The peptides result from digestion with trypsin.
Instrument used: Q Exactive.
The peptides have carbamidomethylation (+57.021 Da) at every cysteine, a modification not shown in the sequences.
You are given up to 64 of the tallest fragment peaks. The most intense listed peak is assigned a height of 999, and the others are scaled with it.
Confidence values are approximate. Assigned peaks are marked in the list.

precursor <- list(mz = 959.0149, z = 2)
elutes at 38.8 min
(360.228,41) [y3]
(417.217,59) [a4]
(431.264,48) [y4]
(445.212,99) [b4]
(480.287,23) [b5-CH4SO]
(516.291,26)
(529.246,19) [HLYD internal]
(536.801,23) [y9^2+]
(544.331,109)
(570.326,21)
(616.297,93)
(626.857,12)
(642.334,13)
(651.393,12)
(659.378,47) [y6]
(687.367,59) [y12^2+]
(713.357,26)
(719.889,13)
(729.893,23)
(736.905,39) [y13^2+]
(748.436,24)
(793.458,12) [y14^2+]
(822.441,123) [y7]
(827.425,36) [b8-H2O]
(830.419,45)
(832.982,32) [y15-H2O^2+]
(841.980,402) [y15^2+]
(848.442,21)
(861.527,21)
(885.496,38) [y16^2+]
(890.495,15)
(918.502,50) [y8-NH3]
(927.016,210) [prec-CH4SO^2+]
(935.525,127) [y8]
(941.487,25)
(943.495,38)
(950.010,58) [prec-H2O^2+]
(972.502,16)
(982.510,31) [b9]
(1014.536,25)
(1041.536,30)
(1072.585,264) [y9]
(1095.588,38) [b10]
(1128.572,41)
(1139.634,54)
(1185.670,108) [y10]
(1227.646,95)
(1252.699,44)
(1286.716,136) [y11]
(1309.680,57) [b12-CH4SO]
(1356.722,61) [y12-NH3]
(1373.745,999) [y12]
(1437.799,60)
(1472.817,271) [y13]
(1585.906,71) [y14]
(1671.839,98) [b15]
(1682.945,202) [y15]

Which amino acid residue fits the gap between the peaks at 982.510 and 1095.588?
The interval measures 113.078 and matches leucine or isoleucine (L/I), residue mass 113.084.

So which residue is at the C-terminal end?
K = lysine.

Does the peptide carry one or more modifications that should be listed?
Yes, it bears oxidation on M1.

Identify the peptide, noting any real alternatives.
1) M[Oxidation]SPLVSTLHLYDIANVK 99%

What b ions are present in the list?
b4, b9, b10 and b15.

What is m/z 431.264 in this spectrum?
The peak at m/z 431.264 belongs to y4, i.e. the last 4 residues (ANVK), charge 1+.

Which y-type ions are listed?
y3, y4, y6, y7, y8, y9, y10, y11, y12, y13, y14, y15 and y16.

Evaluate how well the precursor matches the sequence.
m/z calculated: 959.0111. Resulting error: +3.9 ppm.